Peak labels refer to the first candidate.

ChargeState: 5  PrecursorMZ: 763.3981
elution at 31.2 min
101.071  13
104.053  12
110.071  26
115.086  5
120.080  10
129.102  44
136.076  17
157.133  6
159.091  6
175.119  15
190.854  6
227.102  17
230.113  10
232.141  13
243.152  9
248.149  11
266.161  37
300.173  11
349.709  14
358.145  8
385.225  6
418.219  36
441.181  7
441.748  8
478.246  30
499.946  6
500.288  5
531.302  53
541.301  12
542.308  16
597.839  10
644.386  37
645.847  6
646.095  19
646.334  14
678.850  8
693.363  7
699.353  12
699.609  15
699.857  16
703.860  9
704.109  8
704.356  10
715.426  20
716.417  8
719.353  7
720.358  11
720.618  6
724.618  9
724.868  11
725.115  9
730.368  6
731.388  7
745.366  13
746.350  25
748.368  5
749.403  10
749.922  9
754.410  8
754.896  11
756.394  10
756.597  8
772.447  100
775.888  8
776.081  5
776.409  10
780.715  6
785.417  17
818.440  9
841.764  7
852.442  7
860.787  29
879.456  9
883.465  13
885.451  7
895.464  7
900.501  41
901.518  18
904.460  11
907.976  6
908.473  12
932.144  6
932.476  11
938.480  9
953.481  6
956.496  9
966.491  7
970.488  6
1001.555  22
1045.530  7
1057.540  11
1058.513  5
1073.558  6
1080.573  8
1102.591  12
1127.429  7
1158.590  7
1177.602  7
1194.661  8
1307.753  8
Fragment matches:
175.119: y1+
232.141: y2+
418.219: y3+
531.302: y4+
644.386: y5+
715.426: y6+
772.447: y7+
900.501: y8+
1001.555: y9+
1102.591: y10+
730.368: y13++
885.451: y15++
1158.590: y20++
953.481: y25+++
266.161: b2+
300.173: b5++
349.709: b6++
385.225: b7++
542.308: b10++
499.946: b14+++
907.976: b17++
1177.602: b21++
785.417: b21+++
860.787: b23+++
904.460: b24+++
883.465: y8-NH3+
248.149: b2-H2O+
938.480: b9-NH3+
227.102: int PE
230.113: int TQ
358.145: int PEM
101.071: immonium Q
104.053: immonium M
110.071: immonium H
120.080: immonium F
136.076: immonium Y
159.091: immonium W
908.473: b17++ isotope
Match: HKPVHVAADKPGFLSTEKTFYPEMTTQGAILWGR (confidence 98%)
Mods: none
Molecular formula: C175H266N46O48S
Calculated monoisotopic mass: 3811.9508 Da
Matched intensity: 53%
Backbone bonds with an ion: 21 of 33
Protein match: PEGA domain-containing protein (Amuc_1752, B2UML4)
Species: Akkermansia muciniphila
Residues whose order the peaks leave open: H1-K2, P3-H5, A8-D9, P11-L14, S15-E17, K18-T19, F20-Y21, P22-E23

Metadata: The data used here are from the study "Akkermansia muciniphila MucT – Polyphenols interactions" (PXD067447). Organism: Akkermansia muciniphila ATCC BAA-835. Experimental condition: strain: MucT (ATCC BAA-835); material: cells; medium: basal medium; treatment: vehicle control; time: 12 h. Cleavage enzyme: trypsin. Instrument used: Orbitrap Exploris 480. Fragmentation used: HCD.